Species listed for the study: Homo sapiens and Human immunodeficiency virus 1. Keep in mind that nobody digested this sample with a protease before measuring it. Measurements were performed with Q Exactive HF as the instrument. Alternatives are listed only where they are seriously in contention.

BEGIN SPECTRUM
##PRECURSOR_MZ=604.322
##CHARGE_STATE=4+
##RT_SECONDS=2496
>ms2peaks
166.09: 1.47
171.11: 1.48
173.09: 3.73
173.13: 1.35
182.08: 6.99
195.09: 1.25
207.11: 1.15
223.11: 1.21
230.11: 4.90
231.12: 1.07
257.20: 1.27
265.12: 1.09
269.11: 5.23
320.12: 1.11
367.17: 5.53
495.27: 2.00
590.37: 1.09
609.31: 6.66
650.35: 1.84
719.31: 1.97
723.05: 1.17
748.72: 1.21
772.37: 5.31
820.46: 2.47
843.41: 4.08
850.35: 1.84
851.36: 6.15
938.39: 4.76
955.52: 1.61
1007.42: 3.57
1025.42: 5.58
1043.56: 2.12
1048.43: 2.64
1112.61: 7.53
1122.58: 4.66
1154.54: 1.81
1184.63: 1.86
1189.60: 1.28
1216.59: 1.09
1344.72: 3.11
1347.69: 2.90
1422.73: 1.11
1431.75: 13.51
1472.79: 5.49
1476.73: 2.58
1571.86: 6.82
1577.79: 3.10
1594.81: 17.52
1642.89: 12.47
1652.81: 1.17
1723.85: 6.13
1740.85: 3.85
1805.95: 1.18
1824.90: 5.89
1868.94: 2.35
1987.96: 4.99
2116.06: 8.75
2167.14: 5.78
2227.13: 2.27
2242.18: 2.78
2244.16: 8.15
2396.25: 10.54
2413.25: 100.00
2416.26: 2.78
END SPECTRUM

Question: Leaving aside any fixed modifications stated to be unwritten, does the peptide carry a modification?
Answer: Modifications to report: none.

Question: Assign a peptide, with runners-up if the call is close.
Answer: {"GLKKYTEYSFRVVAYNKHGPG": "confident"}

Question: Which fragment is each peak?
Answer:
171.11 b2+
173.09 y2+
195.09 internal HG
230.11 y3+
257.20 internal KK
265.12 internal YT
367.17 y4+
495.27 y5+
590.37 b5+
609.31 y6+
748.72 y19+++
772.37 y7+
820.46 b7+
843.41 y8+
1122.58 y19++
1344.72 y12+
1431.75 y13+
1472.79 b12+
1571.86 b13+
1577.79 y14-NH3+
1594.81 y14+
1642.89 b14+
1723.85 y15+
1805.95 b15+
1824.90 y16+
1987.96 y17+
2116.06 y18+
2167.14 b18-H2O+
2227.13 y19-NH3+
2242.18 b19+
2244.16 y19+

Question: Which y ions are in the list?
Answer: y2, y3, y4, y5, y6, y7, y8, y12, y13, y14, y15, y16, y17, y18 and y19.

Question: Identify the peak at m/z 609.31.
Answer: Peak at m/z 609.31, assigned y6+: the last 6 residues (NKHGPG), charge 1+.